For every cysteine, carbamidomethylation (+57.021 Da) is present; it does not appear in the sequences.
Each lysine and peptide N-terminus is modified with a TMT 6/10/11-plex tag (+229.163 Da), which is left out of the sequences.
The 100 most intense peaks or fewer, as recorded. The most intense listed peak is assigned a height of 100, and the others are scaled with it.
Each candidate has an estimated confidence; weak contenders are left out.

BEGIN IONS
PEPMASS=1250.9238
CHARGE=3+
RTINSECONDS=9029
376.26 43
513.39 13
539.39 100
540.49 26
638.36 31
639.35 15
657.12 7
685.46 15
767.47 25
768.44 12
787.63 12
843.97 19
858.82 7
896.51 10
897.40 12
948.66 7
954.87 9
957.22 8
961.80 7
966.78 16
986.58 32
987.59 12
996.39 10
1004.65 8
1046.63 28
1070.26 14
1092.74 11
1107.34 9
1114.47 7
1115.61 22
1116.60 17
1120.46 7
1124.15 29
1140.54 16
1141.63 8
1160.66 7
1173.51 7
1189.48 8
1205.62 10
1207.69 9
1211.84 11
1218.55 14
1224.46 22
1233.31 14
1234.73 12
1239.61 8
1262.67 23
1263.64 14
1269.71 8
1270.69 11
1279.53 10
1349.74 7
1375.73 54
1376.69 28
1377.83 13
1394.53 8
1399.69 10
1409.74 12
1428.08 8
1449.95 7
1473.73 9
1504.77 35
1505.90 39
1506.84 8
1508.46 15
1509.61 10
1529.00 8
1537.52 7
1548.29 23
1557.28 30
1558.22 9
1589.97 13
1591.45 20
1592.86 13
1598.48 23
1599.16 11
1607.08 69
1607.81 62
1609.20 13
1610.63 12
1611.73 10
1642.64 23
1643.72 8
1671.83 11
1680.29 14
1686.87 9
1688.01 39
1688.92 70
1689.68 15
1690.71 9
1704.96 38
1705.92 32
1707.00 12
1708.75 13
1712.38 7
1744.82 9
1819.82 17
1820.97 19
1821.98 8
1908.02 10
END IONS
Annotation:
ion	m/z
y1+	376.26
b3+	513.39
y2+	539.39
y2+ iso1	540.49
y3+	638.36
y3+ iso1	639.35
b5+	685.46
y4+	767.47
y4+ iso1	768.44
b14-H2O++	843.97
y5+	896.51
y14++	966.78
b8+	986.58
b8+ iso1	987.59
b17++	1004.65
b9+	1115.61
b9+ iso1	1116.60
y17++	1124.15
y7+	1140.54
y7+ iso1	1141.63
b10+	1262.67
b10+ iso1	1263.64
y8+	1269.71
b11+	1375.73
b11+ iso1	1376.69
b24++	1428.08
b12+	1504.77
b12+ iso1	1505.90
b26-H2O++	1548.29
b26++	1557.28
y25++	1591.45
b27++	1607.08
y11+	1642.64
y11+ iso1	1643.72
b14-H2O+	1686.87
b28++	1688.01
b14+	1704.96
b14+ iso1	1705.92
b15+	1819.82
b15+ iso1	1820.97
Plausible peptides:
* GLLGDATEEFIESLDSTTDEEEDEEEVYK [very high]
Modifications: only the fixed ones; Bonds covered: 19 of 28; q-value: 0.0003; Protein match: E3 ubiquitin-protein ligase UBR4 (UBR4, Q5T4S7); Residues the ladder does not order: G1-L3, A6-E8, S13-L14, S16-T17, D19-E21, D23-E24

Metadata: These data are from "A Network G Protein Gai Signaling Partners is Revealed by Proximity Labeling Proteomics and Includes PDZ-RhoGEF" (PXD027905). Source organism: Homo sapiens. For digestion, trypsin was used. Fragmentation by CID; spectra measured on Orbitrap Fusion. Expect fragment mass errors of up to 0.5 m/z.